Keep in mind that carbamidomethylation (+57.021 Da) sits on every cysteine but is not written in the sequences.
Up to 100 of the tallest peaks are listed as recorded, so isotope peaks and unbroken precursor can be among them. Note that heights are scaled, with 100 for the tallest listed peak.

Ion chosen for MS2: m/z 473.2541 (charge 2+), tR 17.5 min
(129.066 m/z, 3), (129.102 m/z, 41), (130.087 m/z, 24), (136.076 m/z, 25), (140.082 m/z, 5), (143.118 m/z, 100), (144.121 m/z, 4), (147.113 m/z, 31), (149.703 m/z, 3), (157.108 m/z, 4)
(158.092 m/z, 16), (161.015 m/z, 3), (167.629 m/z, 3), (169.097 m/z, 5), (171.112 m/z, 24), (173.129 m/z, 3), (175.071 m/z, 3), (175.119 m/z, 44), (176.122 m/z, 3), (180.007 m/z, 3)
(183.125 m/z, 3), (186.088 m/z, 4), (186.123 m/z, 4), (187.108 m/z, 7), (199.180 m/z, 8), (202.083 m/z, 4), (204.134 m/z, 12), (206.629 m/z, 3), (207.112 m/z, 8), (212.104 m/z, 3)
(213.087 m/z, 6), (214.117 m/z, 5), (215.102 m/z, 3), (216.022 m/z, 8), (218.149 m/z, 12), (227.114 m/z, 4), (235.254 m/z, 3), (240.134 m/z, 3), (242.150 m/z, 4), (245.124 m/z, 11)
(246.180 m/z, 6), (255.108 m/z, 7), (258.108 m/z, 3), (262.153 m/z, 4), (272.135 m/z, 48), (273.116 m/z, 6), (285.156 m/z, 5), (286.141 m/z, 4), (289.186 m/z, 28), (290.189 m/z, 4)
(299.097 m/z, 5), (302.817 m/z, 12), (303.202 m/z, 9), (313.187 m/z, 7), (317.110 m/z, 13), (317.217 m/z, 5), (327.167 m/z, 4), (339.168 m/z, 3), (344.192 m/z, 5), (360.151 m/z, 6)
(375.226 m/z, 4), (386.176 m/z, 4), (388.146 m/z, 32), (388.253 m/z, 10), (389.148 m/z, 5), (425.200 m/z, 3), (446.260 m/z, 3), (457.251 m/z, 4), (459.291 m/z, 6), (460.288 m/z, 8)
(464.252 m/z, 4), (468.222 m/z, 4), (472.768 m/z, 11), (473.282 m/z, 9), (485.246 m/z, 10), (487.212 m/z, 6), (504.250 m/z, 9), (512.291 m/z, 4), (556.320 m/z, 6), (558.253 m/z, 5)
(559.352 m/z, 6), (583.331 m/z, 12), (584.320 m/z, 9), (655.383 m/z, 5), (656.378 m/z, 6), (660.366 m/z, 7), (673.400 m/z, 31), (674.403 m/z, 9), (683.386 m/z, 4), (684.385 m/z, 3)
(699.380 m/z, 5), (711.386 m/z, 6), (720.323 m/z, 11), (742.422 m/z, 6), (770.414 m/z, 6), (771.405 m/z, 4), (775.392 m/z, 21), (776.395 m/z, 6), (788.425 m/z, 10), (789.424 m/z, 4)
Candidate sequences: {"AVDSNAVAAK": 0.99}
Modifications: none | Molecular formula: C39H68N12O15 | Calculated mass: 944.4927 Da | Precursor error: +1.0 ppm | Explained intensity: 44% | Cleavages seen: 7 of 9 | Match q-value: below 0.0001 | Protein: Isoleucine--tRNA ligase (ileS, B4F2T5) | Measured neutral mass: 944.494 Da | Residues the ladder does not order: A1-V2, S4-N5
Annotated peaks:
129.10	y1-H2O
130.09	y1-NH3
143.12	a2
144.12	a2+i
147.11	y1
171.11	b2
218.15	y2
242.15	int AVA
255.11	int SNA-H2O
273.12	int SNA
285.16	int NAV
286.14	b3
289.19	y3
290.19	y3+i
299.10	int DSN-H2O
313.19	int AVAA
317.11	int DSN
388.15	int DSNA
388.25	y4
389.15	int DSNA+i
459.29	y5
487.21	b5
558.25	b6
660.37	y7
775.39	y8
776.40	y8+i
Probable co-eluting peptide: RNNVVVSR/2 at m/z 472.28, with y1 175.12, y2 262.15, y4 460.29, y5 559.35, b5 583.33, y6 673.40

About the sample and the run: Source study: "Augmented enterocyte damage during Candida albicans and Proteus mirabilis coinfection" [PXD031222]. The study covers Candida albicans and Proteus mirabilis HI4320. Sample details: strain: HI4320; medium: KBM cell culture medium; treatment: none (unconditioned medium); time: 5 h. Protease: trypsin. Note that the instrument was Q Exactive HF.